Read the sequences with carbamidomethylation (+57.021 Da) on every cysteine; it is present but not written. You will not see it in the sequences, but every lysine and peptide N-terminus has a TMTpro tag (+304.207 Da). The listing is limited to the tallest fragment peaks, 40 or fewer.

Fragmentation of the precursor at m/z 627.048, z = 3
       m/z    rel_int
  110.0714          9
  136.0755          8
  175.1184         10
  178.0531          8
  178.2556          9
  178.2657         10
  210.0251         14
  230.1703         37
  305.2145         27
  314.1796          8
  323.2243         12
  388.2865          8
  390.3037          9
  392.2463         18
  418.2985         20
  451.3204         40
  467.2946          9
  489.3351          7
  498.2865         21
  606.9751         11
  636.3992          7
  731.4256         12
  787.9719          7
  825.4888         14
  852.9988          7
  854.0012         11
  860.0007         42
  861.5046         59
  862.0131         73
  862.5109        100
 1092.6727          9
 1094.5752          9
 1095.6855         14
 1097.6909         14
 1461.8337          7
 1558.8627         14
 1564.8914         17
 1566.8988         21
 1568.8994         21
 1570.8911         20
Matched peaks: y1 at 175.1184; y5^2 at 467.2946; y10 at 1461.8337; y10^2 at 731.4256; b1 at 418.2985; b10^2 at 852.9988; a1 at 390.3037; tag ion at 305.2145
Peptide call: INATLETKQPR
Estimated confidence: fairly confident, 90%
Modifications: only the fixed ones | Chemical formula: C70[13C]14H145N19[15N]4O24 | Matched intensity: 13% | Bonds covered: 3 of 10 | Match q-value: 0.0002 | Order not shown by the fragments: N2-E6, T7-P10

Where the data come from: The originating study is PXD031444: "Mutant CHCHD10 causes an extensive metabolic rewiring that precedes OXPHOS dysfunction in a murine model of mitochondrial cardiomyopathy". In terms of species, the sample is from Mus musculus. The sample: material: heart. Proteins were subjected to digestion with trypsin. The peptide ions were fragmented by HCD; the mass spectrometer was Orbitrap Fusion Lumos.